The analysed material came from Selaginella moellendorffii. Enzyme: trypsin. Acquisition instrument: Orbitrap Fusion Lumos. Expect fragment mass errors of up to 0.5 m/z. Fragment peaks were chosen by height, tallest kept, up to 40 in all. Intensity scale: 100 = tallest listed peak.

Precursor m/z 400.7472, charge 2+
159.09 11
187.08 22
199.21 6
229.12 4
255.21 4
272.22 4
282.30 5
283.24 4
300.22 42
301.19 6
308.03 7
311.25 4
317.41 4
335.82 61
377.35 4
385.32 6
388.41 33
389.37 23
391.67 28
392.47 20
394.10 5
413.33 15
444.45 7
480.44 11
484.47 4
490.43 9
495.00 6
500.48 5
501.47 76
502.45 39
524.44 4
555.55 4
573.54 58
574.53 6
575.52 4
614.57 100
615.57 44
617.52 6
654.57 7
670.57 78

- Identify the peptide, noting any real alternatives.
  DALIAAVK (0.99)

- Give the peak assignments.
  159.09 a2, 187.08 b2, 272.22 a3, 282.30 b3-18, 300.22 b3, 317.41 y3, 385.32 a4, 388.41 y4, 391.67 precursor-18^2, 413.33 b4, 501.47 y5, 555.55 b6, 614.57 y6, 615.57 y6+i, 654.57 b7